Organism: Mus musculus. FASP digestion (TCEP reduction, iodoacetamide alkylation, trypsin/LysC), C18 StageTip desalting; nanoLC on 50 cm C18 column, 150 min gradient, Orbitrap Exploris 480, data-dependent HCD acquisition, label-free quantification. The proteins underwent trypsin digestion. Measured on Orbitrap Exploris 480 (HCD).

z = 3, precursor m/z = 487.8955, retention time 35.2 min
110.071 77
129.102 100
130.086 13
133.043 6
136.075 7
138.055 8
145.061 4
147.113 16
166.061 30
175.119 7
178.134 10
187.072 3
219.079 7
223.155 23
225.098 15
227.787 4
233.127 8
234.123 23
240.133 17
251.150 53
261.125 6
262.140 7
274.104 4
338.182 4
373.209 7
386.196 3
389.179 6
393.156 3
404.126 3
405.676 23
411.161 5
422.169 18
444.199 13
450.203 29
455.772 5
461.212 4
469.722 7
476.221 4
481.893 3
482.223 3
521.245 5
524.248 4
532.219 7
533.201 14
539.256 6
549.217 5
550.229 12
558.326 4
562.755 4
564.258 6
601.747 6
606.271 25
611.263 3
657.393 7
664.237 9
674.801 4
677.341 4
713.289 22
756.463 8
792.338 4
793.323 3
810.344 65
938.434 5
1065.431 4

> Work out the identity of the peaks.
m/z 110.07: Imm-H
m/z 129.10: y1-H2O+
m/z 130.09: y1-NH3+
m/z 133.04: Imm-C(cam)
m/z 136.08: Imm-Y
m/z 145.06: int(SG)
m/z 147.11: y1+
m/z 187.07: int(GE)
m/z 223.16: a2+
m/z 225.10: int(HS)
m/z 233.13: int(PY-CO)
m/z 251.15: b2+
m/z 261.13: int(PY)
m/z 262.14: y2+
m/z 274.10: int(SGE)
m/z 338.18: b3+
m/z 389.18: int(PYQ)
m/z 405.68: y6++
m/z 411.16: int(HSGE)
m/z 422.17: y3+
m/z 450.20: y11+++
m/z 461.21: y7-NH3++
m/z 469.72: y7++
m/z 481.89: prec-H2O+++
m/z 482.22: prec-NH3+++
m/z 524.25: b5+
m/z 532.22: y4-H2O+
m/z 533.20: y4-NH3+
m/z 550.23: y4+
m/z 562.76: y9++
m/z 606.27: y10++
m/z 664.24: int(PYQC[+57.0215]D)
m/z 674.80: y11++
m/z 713.29: y5+
m/z 792.34: y6-H2O+
m/z 793.32: y6-NH3+
m/z 810.34: y6+
m/z 938.43: y7+

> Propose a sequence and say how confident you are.
LHSGEKPYQC[+57.0215]DK
Assignment confidence: firm